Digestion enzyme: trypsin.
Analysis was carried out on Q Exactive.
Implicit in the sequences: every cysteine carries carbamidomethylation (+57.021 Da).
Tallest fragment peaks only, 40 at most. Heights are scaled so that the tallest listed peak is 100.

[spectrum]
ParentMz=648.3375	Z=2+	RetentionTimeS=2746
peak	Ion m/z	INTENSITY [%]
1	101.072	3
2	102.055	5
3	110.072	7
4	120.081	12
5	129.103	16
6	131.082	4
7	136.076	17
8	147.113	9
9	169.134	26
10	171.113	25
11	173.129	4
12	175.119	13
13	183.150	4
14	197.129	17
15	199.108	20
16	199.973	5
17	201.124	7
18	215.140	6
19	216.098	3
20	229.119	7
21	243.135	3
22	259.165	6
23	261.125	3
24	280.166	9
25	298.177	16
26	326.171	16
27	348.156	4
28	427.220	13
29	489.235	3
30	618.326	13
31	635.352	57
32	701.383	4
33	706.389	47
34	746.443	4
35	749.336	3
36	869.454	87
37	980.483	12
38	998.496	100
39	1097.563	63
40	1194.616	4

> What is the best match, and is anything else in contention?
- TPVEYAPYSLR (high)

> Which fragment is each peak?
175.119 y1
635.352 y5
706.389 y6
869.454 y7
998.496 y8
1097.563 y9
1194.616 y10
199.108 b2
298.177 b3
427.220 b4
618.326 y5-NH3
980.483 y8-H2O
280.166 b3-H2O
171.113 a2
169.134 PV-CO internal
173.129 SL-CO internal
197.129 PV internal
201.124 SL internal
229.119 VE internal
261.125 PY internal
326.171 PVE internal
348.156 PYS internal
489.235 PVEY internal
102.055 imm E
136.076 imm Y

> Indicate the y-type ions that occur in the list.
y1, y5, y6, y7, y8, y9 and y10.

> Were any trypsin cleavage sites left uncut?
Zero missed sites.

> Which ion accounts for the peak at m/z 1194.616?
m/z 1194.616: y10, the last 10 residues (PVEYAPYSLR), charge 1+.

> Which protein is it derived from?
Alpha amylase, catalytic domain protein (TPHV1_20117, A0A0B7GXD0, Treponema phagedenis), residues 223 to 233; it is shared, with other genes numbering 1.